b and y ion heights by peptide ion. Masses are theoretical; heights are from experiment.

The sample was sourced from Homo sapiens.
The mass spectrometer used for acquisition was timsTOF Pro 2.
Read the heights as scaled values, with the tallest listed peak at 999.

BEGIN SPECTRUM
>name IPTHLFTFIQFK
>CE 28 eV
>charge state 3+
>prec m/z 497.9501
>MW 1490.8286
# Product m/z	Abundance	Annotation
294.181	565	y2
449.251	261	b4
535.324	478	y4
562.335	543	b5
590.829	999	y9 2+
641.353	630	y10 2+
682.392	489	y5
689.880	836	y11 2+
709.403	293	b6
783.440	250	y6
930.508	109	y7
957.519	391	b8
1043.592	380	y8
END SPECTRUM

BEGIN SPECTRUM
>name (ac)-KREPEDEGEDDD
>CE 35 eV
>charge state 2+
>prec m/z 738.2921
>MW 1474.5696
# Product m/z	Abundance	Annotation
249.072	903	y2
327.214	616	b2
364.099	753	y3
456.257	657	b3
493.141	588	y4
550.163	383	y5
553.309	397	b4
679.205	123	y6
682.352	876	b5
794.232	424	y7
797.379	890	b6
926.421	999	b7
983.443	534	b8
1020.328	534	y9
1112.485	643	b9
1149.370	150	y10
1227.512	561	b10
END SPECTRUM

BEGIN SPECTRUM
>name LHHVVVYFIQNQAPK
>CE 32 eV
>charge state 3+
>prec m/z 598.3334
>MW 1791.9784
# Product m/z	Abundance	Annotation
315.203	940	y3
343.185	426	y6 2+
388.209	970	b3
399.727	720	y7 2+
424.742	970	b7 2+
487.278	441	b4
498.277	999	b8 2+
557.304	911	y5
586.346	543	b5
685.363	323	y6
685.414	793	b6
771.925	162	y13 2+
798.447	382	y7
848.478	661	b7
945.515	279	y8
995.546	279	b8
1108.579	353	y9
1236.689	132	b10
END SPECTRUM

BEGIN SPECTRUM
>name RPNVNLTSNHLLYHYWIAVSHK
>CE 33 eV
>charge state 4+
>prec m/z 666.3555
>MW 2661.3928
# Product m/z	Abundance	Annotation
467.272	682	b4
470.272	999	y4
502.272	166	y8 2+
541.309	733	y5
567.294	899	b10 2+
581.315	682	b5
654.393	350	y6
680.378	599	b12 2+
694.399	350	b6
761.910	350	b13 2+
765.417	733	y12 2+
830.439	799	b14 2+
833.946	799	y13 2+
840.473	782	y7
882.479	833	b8
911.971	533	b15 2+
985.008	699	y16 2+
996.522	549	b9
1003.536	500	y8
1098.571	782	y18 2+
END SPECTRUM

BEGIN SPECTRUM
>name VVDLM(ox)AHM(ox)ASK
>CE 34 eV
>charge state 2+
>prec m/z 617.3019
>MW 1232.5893
# Product m/z	Abundance	Annotation
305.182	276	y3
314.171	735	b3
452.217	103	y4
589.276	230	y5
660.313	815	y6
782.387	253	b7
807.349	999	y7
929.422	126	b8
1035.460	230	y9
1087.491	379	b10
1134.528	402	y10
END SPECTRUM

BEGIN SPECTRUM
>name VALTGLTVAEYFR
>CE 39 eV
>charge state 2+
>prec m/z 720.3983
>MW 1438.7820
# Product m/z	Abundance	Annotation
385.245	730	b4
442.266	348	b5
555.350	236	b6
614.293	528	y4
656.398	494	b7
685.330	696	y5
755.466	225	b8
784.399	539	y6
885.446	999	y7
998.531	584	y8
1055.552	337	y9
1156.600	550	y10
END SPECTRUM

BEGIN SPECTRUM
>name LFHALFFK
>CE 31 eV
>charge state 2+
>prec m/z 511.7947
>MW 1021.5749
# Product m/z	Abundance	Annotation
294.181	325	y2
398.219	837	b3
441.250	637	y3
469.256	899	b4
554.334	812	y4
582.340	599	b5
625.371	437	y5
729.408	487	b6
762.430	450	y6
909.498	999	y7
END SPECTRUM

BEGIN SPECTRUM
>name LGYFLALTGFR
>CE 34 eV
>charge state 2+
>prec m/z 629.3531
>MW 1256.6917
# Product m/z	Abundance	Annotation
334.176	699	b3
379.209	289	y3
480.257	621	y4
481.245	311	b4
593.341	810	y5
594.329	577	b5
664.378	999	y6
665.366	477	b6
777.462	511	y7
778.450	533	b7
879.497	466	b8
924.530	466	y8
1087.594	500	y9
1144.615	289	y10
END SPECTRUM

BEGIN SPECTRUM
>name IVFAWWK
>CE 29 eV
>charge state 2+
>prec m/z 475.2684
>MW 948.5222
# Product m/z	Abundance	Annotation
333.192	136	y2
360.228	387	b3
519.271	652	y3
590.309	401	y4
737.377	999	y5
836.445	530	y6
END SPECTRUM

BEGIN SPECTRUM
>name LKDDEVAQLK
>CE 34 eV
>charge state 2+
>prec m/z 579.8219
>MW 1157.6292
# Product m/z	Abundance	Annotation
242.186	366	b2
260.197	646	y2
357.213	804	b3
459.293	110	y4
472.240	341	b4
558.361	451	y5
687.404	341	y6
802.430	317	y7
899.447	122	b8
917.457	999	y8
1012.531	244	b9
END SPECTRUM

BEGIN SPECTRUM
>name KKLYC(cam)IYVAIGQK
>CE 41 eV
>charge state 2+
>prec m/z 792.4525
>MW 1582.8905
# Product m/z	Abundance	Annotation
332.193	552	y3
370.281	270	b3
445.277	999	y4
516.314	129	y5
533.345	470	b4
615.382	447	y6
693.375	717	b5
778.446	223	y7
806.459	106	b6
891.530	411	y8
1051.560	118	y9
1139.628	223	b9
1252.712	212	b10
1327.708	635	y11
END SPECTRUM

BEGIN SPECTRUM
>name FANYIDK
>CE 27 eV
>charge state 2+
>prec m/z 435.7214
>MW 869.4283
# Product m/z	Abundance	Annotation
262.140	519	y2
333.156	324	b3
375.224	999	y3
538.287	117	y4
652.330	545	y5
723.367	804	y6
END SPECTRUM

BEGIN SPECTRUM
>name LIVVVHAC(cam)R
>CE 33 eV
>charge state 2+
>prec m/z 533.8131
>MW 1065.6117
# Product m/z	Abundance	Annotation
227.175	159	b2
326.244	233	b3
335.150	51	y2
406.187	341	y3
425.312	173	b4
524.381	149	b5
543.246	733	y4
642.314	999	y5
661.440	93	b6
741.382	509	y6
840.451	210	y7
953.535	112	y8
END SPECTRUM

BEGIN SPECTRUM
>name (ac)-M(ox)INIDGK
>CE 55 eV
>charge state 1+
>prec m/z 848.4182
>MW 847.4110
# Product m/z	Abundance	Annotation
319.161	999	y3
417.180	594	b3
432.245	716	y4
530.264	351	b4
546.288	459	y5
645.291	770	b5
659.372	162	y6
END SPECTRUM